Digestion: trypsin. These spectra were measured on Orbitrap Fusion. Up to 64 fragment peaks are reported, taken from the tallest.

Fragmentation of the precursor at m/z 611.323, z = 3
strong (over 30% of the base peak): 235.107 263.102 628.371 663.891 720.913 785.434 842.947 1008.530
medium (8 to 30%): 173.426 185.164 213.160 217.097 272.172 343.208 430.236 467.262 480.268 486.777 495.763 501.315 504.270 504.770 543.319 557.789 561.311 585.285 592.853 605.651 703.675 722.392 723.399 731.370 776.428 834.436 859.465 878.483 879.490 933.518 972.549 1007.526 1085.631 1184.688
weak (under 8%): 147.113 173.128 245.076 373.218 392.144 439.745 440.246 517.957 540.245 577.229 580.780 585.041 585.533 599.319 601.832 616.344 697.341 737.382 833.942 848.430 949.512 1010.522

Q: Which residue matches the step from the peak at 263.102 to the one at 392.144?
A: The two peaks differ by 129.042; this matches glutamate (E), residue mass 129.043.

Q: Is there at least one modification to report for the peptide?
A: No.

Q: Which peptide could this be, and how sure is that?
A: FDENAAVIIKDDKTPR
Certainty: secure
Other contenders: none in contention

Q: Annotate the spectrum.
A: 272.172 = y2, 373.218 = y3, 501.315 = y4, 616.344 = y5, 731.370 = y6, 859.465 = y7, 430.236 = y7^2, 972.549 = y8, 486.777 = y8^2, 1085.631 = y9, 543.319 = y9^2, 592.853 = y10^2, 628.371 = y11^2, 663.891 = y12^2, 720.913 = y13^2, 785.434 = y14^2, 842.947 = y15^2, 263.102 = b2, 392.144 = b3, 577.229 = b5, 599.319 = y5-NH3, 776.428 = y14-H2O^2, 833.942 = y15-H2O^2, 834.436 = y15-NH3^2, 235.107 = a2, 605.651 = p-NH3^3, 185.164 = int VI-CO, 213.160 = int VI, 245.076 = int DE